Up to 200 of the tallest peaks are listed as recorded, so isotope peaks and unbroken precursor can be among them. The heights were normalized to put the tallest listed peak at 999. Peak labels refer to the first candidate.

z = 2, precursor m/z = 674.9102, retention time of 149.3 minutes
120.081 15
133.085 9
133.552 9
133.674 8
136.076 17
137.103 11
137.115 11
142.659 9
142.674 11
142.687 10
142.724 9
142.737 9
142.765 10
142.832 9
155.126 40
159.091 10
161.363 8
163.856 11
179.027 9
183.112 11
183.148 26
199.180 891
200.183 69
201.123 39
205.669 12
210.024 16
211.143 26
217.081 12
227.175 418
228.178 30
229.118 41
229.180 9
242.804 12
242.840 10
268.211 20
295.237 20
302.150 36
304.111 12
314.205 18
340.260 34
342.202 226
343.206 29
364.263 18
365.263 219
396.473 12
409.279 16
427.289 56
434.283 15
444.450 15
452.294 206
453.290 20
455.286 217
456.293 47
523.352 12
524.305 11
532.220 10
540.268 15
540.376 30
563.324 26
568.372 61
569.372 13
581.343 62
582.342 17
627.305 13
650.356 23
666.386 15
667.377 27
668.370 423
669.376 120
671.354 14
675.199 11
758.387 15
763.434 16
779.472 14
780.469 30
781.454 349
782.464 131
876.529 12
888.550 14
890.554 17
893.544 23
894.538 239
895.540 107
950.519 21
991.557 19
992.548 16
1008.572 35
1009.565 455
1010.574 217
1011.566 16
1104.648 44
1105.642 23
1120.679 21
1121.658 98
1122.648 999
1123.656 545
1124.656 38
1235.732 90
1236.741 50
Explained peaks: 155.126 [y1+ +K(+8)] | 268.211 [y2+ +I] | 365.263 [y3+ +P] | 452.294 [y4+ +S] | 581.343 [y5+ +E] | 668.370 [y6+ +S] | 781.454 [y7+ +I] | 894.538 [y8+ +L] | 1009.565 [y9+ +D] | 1122.648 [y10+ +L] | 1235.732 [y11+ +I] | 227.175 [b2+ +II] | 340.260 [b3+ +L] | 455.286 [b4+ +D] | 568.372 [b5+ +L] | 137.115 [y1-H2O+] | 434.283 [y4-H2O+] | 563.324 [y5-H2O+] | 650.356 [y6-H2O+] | 876.529 [y8-H2O+] | 991.557 [y9-H2O+] | 1104.648 [y10-H2O+] | 199.180 [a2+] | 427.289 [a4+] | 540.376 [a5+] | 183.112 [int IS-H2O] | 183.148 [int PI-CO] | 201.123 [int IS] | 211.143 [int PI] | 217.081 [int SE] | 229.118 [int LD] | 304.111 [int SES] | 314.205 [int LIS] | 342.202 [int ILD] | 200.183 [a2+ isotope] | 228.178 [b2+ isotope] | 229.180 [b2+ 2nd isotope] | 343.206 [int ILD isotope] | 456.293 [b4+ isotope] | 569.372 [b5+ isotope] | 582.342 [y5+ isotope] | 669.376 [y6+ isotope] | 782.464 [y7+ isotope] | 895.540 [y8+ isotope] | 1010.574 [y9+ isotope] | 1105.642 [y10-H2O+ isotope] | 1123.656 [y10+ isotope] | 1124.656 [y10+ 2nd isotope] | 1236.741 [y11+ isotope]
Best hit: IILDLISESPIK(+8) [99%]
Mods: a heavy SILAC label on K12 | Molecular formula: C56[13C]6H109N11[15N]2O19 | Theoretical neutral mass: 1347.8105 Da | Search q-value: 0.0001 | Source protein: Heterogeneous nuclear ribonucleoprotein K (HNRNPK, P61978) | Position in protein: 208-219 | Taxon: Homo sapiens

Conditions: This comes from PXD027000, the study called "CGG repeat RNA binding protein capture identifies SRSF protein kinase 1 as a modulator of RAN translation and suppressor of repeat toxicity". The sample comes from Homo sapiens. Experimental condition: strain: HEK293T; material: cells; extract: FLAG pull-down of PP7-tagged RNA. Proteolysis: trypsin. Acquisition: HCD on Orbitrap Fusion.